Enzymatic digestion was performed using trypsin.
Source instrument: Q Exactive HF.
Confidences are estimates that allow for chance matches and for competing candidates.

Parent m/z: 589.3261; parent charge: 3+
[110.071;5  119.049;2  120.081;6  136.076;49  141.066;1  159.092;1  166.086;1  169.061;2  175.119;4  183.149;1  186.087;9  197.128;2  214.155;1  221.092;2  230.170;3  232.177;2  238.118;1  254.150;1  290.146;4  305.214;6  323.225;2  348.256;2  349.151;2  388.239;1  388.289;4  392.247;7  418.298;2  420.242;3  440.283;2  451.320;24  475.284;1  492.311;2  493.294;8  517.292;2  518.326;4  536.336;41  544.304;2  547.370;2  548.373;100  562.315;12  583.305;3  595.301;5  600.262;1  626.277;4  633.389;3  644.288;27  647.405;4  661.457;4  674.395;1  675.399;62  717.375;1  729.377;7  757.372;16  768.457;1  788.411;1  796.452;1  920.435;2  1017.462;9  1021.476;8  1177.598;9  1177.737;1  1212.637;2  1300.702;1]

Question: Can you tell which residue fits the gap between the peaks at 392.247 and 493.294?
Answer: The spacing of 101.047 matches threonine (T), whose residue mass is 101.048.

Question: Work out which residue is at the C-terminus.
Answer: K, that is, lysine.

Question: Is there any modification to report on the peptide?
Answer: Yes, the following: a TMTpro tag on the N-terminus, trioxidation on C3 and a TMTpro tag on K10.

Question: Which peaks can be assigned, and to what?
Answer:
| m/z | ion |
|---|---|
| 451.320 | y1+ |
| 548.373 | y2+ |
| 661.457 | y3+ |
| 392.247 | b1+ |
| 493.294 | b2+ |
| 644.288 | b3+ |
| 757.372 | b4+ |
| 920.435 | b5+ |
| 475.284 | b2-H2O+ |
| 626.277 | b3-H2O+ |
| 729.377 | a4+ |
| 186.087 | internal-GQ |
| 221.092 | internal-YG |
| 349.151 | internal-YGQ |
| 136.076 | Imm-Y |
| 305.214 | cleaved tag |

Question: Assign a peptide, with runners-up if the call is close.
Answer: (tmtpro)-STC(triox)LYGQLPK(tmtpro)
Probability: 0.90

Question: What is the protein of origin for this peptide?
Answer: Glutathione S-transferase P (Gstp1, P04906), residues 46 to 55 (not unique: other genes encoding it, 1).

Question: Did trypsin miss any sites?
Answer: No site was missed.

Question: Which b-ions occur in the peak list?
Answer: b1, b2, b3, b4 and b5.

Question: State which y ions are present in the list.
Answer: y1, y2 and y3.